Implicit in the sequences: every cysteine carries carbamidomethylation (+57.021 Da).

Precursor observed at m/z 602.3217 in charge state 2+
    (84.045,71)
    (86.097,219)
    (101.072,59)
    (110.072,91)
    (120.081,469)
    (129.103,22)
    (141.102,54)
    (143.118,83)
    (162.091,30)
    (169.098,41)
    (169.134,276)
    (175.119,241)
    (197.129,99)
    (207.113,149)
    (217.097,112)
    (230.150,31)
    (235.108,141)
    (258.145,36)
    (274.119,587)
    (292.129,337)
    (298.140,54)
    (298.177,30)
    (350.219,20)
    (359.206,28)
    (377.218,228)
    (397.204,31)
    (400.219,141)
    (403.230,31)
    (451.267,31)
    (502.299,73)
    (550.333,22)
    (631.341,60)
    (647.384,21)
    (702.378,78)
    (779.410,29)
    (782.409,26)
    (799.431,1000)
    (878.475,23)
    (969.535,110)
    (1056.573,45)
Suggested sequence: FSGLPAEVLDR
Match probability: 0.99
Formula: C54H86N14O17 | Monoisotopic mass: 1202.6295 Da | Share of listed intensity explained: 78% | Backbone bonds with an ion: 9 of 10 | Protein match: Aminotransferase (Pden_2672, A1B5G5) | Protein's organism: Paracoccus denitrificans | Residues whose order the peaks leave open: L9-D10
Marked peaks:
y1: 175.119
y3: 403.230
y4: 502.299
y5: 631.341
y6: 702.378
y7: 799.431
y7++: 400.219
y9: 969.535
y10: 1056.573
b2: 235.108
b3: 292.129
y7-NH3: 782.409
b2-H2O: 217.097
b3-H2O: 274.119
a2: 207.113
int. PA-CO: 141.102
int. PA: 169.098
int. SGL: 258.145
int. PAE: 298.140
Imm-E-H2O: 84.045
Imm-L/I: 86.097
Imm-F: 120.081

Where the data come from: Sample: Paracoccus denitrificans PD1222. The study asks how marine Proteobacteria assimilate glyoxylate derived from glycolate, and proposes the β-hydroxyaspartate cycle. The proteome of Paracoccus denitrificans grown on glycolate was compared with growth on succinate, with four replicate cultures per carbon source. The proteins underwent trypsin digestion. Acquired on Q Exactive.